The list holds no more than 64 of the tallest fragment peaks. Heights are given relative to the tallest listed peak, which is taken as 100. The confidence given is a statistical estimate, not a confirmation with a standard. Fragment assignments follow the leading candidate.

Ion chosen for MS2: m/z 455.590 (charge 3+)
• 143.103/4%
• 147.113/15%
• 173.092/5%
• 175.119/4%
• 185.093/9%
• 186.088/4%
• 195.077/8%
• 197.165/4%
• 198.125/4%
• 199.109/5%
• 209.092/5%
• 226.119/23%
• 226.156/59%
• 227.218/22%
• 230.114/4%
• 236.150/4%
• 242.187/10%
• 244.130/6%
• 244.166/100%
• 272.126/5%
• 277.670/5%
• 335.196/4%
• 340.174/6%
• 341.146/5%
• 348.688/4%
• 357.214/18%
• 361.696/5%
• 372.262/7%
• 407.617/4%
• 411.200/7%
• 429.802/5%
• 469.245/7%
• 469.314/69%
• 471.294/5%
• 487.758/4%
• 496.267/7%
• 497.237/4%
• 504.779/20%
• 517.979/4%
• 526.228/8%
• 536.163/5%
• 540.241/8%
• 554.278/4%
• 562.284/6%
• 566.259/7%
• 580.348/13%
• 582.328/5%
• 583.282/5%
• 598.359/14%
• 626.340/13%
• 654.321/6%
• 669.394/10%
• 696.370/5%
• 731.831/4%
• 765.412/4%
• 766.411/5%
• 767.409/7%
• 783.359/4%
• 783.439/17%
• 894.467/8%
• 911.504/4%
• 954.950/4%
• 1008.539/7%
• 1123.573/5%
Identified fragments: 147.113 is y1; 186.088 is int NA; 198.125 is int PQ-CO; 226.119 is int PQ; 226.156 is y2-H2O; 242.187 is b2; 244.130 is int KD; 244.166 is y2; 335.196 is y6²⁺; 340.174 is b6-NH3²⁺; 341.146 is int DPQ; 348.688 is b6²⁺; 357.214 is b3; 372.262 is y3; 411.200 is int PQNA; 469.245 is int KDPQ; 469.314 is y4; 496.267 is y9-NH3²⁺; 504.779 is y9²⁺; 540.241 is int PQNAE; 562.284 is y10²⁺; 580.348 is y5-H2O; 582.328 is b5; 598.359 is y5; 626.340 is y11²⁺; 669.394 is y6; 696.370 is b6; 766.411 is y7-NH3; 767.409 is b7; 783.439 is y7; 894.467 is y8-NH3; 911.504 is y8; 1008.539 is y9; 1123.573 is y10
Peptide: IKDPQNAEPKPK (prob. 0.99)
PTMs: none; Elemental formula: C60H101N17O19; Calculated monoisotopic mass: 1363.7460 Da; Matched intensity: 75%; Taxon: Danio rerio; Precursor neutral mass: 1363.748 Da; Residues whose order the peaks leave open: none

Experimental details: The sample is from Danio rerio. Proteolysis: trypsin. Acquired with HCD fragmentation.